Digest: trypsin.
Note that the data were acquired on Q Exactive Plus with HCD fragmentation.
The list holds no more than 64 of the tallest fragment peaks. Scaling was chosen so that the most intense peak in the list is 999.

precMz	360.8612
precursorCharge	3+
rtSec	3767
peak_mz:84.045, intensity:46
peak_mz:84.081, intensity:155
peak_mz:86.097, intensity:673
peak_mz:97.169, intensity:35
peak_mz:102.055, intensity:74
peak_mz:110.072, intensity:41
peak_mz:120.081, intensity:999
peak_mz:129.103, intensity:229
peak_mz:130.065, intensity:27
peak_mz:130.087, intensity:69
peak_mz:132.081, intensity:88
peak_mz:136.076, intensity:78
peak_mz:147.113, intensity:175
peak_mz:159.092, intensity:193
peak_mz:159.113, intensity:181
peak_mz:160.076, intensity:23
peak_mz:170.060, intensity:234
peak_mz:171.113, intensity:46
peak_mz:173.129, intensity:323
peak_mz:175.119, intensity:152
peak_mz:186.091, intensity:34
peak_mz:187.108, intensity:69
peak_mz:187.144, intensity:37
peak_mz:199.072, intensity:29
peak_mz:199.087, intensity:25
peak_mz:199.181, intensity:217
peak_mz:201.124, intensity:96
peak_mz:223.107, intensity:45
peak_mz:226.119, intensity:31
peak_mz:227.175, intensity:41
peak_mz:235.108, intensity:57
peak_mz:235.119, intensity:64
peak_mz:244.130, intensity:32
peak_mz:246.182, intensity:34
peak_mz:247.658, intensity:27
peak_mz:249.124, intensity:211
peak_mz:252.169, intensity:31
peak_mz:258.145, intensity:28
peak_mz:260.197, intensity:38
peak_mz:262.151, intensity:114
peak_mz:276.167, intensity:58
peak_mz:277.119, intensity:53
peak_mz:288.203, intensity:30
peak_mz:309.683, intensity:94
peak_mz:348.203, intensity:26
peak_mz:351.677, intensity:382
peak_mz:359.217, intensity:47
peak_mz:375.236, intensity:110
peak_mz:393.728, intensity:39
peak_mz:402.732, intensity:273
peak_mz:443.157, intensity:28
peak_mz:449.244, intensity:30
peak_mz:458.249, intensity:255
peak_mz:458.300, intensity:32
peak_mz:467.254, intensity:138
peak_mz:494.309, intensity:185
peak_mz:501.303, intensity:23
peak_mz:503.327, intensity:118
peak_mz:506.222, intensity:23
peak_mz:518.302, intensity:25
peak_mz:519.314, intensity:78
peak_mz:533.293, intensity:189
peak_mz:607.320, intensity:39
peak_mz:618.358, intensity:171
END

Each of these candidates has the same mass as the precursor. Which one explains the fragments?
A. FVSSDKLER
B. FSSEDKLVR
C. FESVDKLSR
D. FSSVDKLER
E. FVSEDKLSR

C, namely FESVDKLSR. Matched ions (b and y): 2 for A, 3 for B, 11 for C, 3 for D and 8 for E.

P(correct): 99%
Interpreted peaks:
Imm-F: 120.081
Imm-L/I: 86.097
LS-CO internal: 173.129
y7^2: 402.732
y8-H2O^2: 458.249
a2: 249.124
SV-CO internal: 159.113
y5: 618.358
Imm-K-NH3: 84.081
y1: 175.119
y8^2: 467.254
y4: 503.327
y2: 262.151
y3: 375.236
LS internal: 201.124
y5^2: 309.683
Imm-E: 102.055
SV internal: 187.108
b2: 277.119
y6^2: 359.217
Imm-E-H2O: 84.045
y7-H2O^2: 393.728
DK internal: 244.130
y4^2: 252.169